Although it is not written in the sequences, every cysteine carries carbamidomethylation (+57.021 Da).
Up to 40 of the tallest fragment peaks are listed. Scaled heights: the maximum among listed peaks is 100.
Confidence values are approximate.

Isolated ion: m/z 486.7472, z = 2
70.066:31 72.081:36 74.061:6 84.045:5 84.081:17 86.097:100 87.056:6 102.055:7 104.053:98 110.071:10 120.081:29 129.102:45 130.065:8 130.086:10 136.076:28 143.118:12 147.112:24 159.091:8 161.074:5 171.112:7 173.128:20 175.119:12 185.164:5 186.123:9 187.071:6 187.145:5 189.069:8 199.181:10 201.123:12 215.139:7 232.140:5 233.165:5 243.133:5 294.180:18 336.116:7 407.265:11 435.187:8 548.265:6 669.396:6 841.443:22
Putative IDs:
* MGDYVLFK: almost certain, 99%
PTMs: none
Formula: C46H69N9O12S
Monoisotopic mass: 971.4786 Da
Precursor error: +1.2 ppm
Backbone bonds with an ion: 6 of 7
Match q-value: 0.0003
Observed mass: 971.480 Da
Residues the ladder does not order: Y4-V5
Fragment assignments: 72.081 immonium V, 84.081 immonium K-NH3, 86.097 immonium L/I, 104.053 immonium M, 120.081 immonium F, 129.102 y1-H2O, 130.086 y1-NH3, 136.076 immonium Y, 147.112 y1, 161.074 a2, 189.069 b2, 294.180 y2, 336.116 internal-GDY, 407.265 y3, 435.187 internal-GDYV, 669.396 y5, 841.443 y7

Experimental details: Protease: trypsin.